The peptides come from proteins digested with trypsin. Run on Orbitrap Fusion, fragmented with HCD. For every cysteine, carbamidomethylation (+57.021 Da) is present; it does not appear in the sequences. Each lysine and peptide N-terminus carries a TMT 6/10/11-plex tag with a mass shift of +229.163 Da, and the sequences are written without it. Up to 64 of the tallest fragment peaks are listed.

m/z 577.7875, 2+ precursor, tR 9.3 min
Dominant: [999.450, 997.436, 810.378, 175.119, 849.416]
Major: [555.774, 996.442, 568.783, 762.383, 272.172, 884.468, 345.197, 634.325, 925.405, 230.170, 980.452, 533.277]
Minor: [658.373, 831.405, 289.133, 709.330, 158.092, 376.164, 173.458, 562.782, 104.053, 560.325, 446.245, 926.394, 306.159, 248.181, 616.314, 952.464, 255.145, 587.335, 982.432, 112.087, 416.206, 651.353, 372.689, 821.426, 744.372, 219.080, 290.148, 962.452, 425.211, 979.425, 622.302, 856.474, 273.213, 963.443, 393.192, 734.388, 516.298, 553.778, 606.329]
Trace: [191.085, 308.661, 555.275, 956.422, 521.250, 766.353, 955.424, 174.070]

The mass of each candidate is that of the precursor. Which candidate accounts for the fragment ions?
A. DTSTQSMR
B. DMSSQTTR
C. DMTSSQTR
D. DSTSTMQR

The peptide is DTSTQSMR (A). Ion types: b and y; matched: 14 for A, 4 for B, 4 for C and 6 for D.

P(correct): 0.99
Peaks accounted for: imm M = 104.053, imm R-17 = 112.087, y1-17 = 158.092, y1 = 175.119, int(SM-28) = 191.085, int(SM) = 219.080, whole tag = 230.170, y2-17 = 289.133, y2 = 306.159, b1 = 345.197, y3-17 = 376.164, y3 = 393.192, b2 = 446.245, y4 = 521.250, b3 = 533.277, p-18^2+ = 568.783, a4 = 606.329, b4-18 = 616.314, y5 = 622.302, b4 = 634.325, y6 = 709.330, a5 = 734.388, b5-18 = 744.372, b5 = 762.383, y7 = 810.378, a6 = 821.426, b6-18 = 831.405, b6 = 849.416, a7 = 952.464, b7-18 = 962.452, b7 = 980.452